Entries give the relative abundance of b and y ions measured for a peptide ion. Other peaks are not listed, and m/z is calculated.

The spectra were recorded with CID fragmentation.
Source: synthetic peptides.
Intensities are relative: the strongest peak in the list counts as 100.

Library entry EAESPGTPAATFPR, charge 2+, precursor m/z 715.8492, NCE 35
<pre>
201.087 : 1 b2
272.172 : 5 y2
330.130 : 2 b3
380.211 : 1 y7++
417.162 : 8 b4
419.240 : 11 y3
430.735 : 1 y8++
507.772 : 34 y10++
514.214 : 1 b5
520.288 : 7 y4
551.288 : 21 y11++
571.236 : 1 b6
591.325 : 6 y5
615.809 : 6 y12++
651.328 : 1 y13++
662.362 : 3 y6
672.284 : 24 b7
759.415 : 100 y7
769.336 : 1 b8
840.373 : 2 b9
860.462 : 5 y8
911.411 : 3 b10
917.484 : 7 y9
1012.458 : 6 b11
1014.537 : 85 y10
1101.569 : 14 y11
1159.527 : 4 b12
1230.611 : 1 y12
1256.579 : 1 b13
1301.648 : 1 y13
</pre>

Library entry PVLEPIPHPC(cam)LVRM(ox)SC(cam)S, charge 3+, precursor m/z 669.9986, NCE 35
<pre>
197.128 : 4 b2
266.081 : 1 y2
310.213 : 4 b3
328.628 : 1 y5++
353.113 : 1 y3
378.162 : 1 y6++
439.255 : 10 b4
442.255 : 2 b8++
536.308 : 1 b5
563.246 : 13 y9++
570.797 : 1 b10++
627.339 : 1 b11++
631.776 : 1 y10++
649.392 : 8 b6
656.249 : 1 y5
680.302 : 8 y11++
736.844 : 1 y12++
746.445 : 1 b7
754.924 : 2 b13++
755.317 : 1 y6
785.370 : 60 y13++
849.892 : 10 y14++
868.402 : 1 y7
871.958 : 1 b15++
883.504 : 19 b8
906.434 : 100 y15++
951.973 : 1 b16++
955.968 : 4 y16++
980.556 : 1 b9
1028.432 : 2 y8
1125.485 : 3 y9
1140.587 : 1 b10
1253.671 : 1 b11
1262.544 : 1 y10
1359.597 : 1 y11
1472.681 : 1 y12
1569.733 : 1 y13
</pre>

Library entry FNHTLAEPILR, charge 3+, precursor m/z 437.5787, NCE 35
<pre>
175.119 : 5 y1
201.147 : 3 y3++
249.674 : 83 y4++
250.616 : 1 b4++
262.119 : 1 b2
288.203 : 12 y2
307.158 : 2 b5++
314.195 : 2 y5++
342.677 : 5 b6++
349.713 : 3 y6++
399.178 : 9 b3
401.287 : 9 y3
406.255 : 1 y7++
407.198 : 84 b7++
455.725 : 6 b8++
456.779 : 1 y8++
498.340 : 100 y4
500.225 : 2 b4
512.267 : 3 b9++
525.309 : 2 y9++
582.330 : 2 y10++
613.309 : 7 b5
627.382 : 7 y5
684.346 : 8 b6
698.420 : 4 y6
811.504 : 1 y7
813.389 : 30 b7
910.442 : 1 b8
</pre>

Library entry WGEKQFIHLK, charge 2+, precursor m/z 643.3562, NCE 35
<pre>
244.108 : 11 b2
260.197 : 25 y2
315.156 : 2 b5++
329.208 : 1 y5++
373.151 : 29 b3
393.237 : 1 y6++
397.256 : 39 y3
445.232 : 1 b7++
457.285 : 10 y7++
501.246 : 13 b4
510.340 : 21 y4
513.761 : 80 b8++
521.806 : 17 y8++
550.317 : 47 y9++
570.303 : 100 b9++
629.304 : 22 b5
657.408 : 36 y5
776.373 : 12 b6
785.467 : 52 y6
889.457 : 50 b7
913.562 : 32 y7
1026.516 : 54 b8
1042.604 : 7 y8
1099.626 : 10 y9
1139.600 : 26 b9
</pre>

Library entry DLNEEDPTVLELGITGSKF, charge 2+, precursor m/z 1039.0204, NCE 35
<pre>
294.181 : 1 y2
343.161 : 2 b3
381.213 : 2 y3
438.235 : 8 y4
472.204 : 6 b4
476.261 : 1 y9++
539.282 : 34 y5
582.337 : 1 y11++
601.246 : 9 b5
652.366 : 7 y6
681.387 : 3 y13++
709.388 : 42 y7
716.273 : 18 b6
803.422 : 1 y15++
813.326 : 1 b7
822.472 : 35 y8
867.943 : 2 y16++
914.374 : 6 b8
924.965 : 8 y17++
951.515 : 50 y9
956.481 : 2 b18++
981.507 : 3 y18++
1013.442 : 59 b9
1064.599 : 100 y10
1126.526 : 28 b10
1163.667 : 11 y11
1255.569 : 17 b11
1264.715 : 4 y12
1361.767 : 76 y13
1368.653 : 23 b12
1425.674 : 6 b13
1476.794 : 36 y14
1538.758 : 28 b14
1605.837 : 11 y15
1639.806 : 9 b15
1696.828 : 2 b16
1734.880 : 3 y16
1783.860 : 4 b17
1848.923 : 1 y17
1911.955 : 1 b18
</pre>